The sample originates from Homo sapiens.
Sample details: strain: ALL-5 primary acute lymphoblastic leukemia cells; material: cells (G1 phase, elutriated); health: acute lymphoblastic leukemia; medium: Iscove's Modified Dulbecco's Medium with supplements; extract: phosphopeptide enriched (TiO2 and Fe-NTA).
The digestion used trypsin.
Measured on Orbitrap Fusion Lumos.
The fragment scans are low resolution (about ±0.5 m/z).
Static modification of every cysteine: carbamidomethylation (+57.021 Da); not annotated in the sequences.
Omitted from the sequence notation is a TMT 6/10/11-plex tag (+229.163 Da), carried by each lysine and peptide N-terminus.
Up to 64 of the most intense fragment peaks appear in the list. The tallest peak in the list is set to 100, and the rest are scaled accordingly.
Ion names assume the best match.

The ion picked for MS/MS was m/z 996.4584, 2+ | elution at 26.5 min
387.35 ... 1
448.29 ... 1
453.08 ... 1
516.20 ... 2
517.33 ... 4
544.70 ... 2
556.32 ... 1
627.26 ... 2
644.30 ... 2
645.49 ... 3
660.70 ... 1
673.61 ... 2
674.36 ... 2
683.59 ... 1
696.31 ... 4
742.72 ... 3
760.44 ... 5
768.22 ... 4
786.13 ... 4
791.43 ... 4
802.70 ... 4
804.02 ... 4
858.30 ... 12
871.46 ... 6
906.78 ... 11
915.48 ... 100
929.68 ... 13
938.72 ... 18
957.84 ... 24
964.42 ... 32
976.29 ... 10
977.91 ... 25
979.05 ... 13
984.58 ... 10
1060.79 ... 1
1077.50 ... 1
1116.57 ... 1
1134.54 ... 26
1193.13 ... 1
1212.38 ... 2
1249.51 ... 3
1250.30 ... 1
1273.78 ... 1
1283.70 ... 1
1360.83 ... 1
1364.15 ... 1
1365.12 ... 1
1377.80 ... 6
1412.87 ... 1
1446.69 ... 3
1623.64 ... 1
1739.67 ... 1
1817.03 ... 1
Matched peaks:
ion	m/z
y6	791.43
y10	1134.54
y11 +D	1249.51
y12 +Q	1377.80
b5	858.30
b6 +G	915.48
y13-98	1446.69
b3-98	517.33
b4-98	645.49
b5-98	760.44
Candidates, best first:
1) AM[Oxidation]S[Phospho]QDGASQFQEVIR - 99%
Modifications: oxidation on M2 and phosphorylation on S3; Elemental formula: C77[13C]4H132N22[15N]O31PS; Calculated mass: 1990.9022 Da; Error: -0.0 ppm; Backbone bonds with an ion: 5 of 14; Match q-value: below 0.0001; Protein's organism: Homo sapiens; Measured neutral mass: 1990.902 Da; Residues the ladder does not order: A1-S3, A7-Q9, F10-R15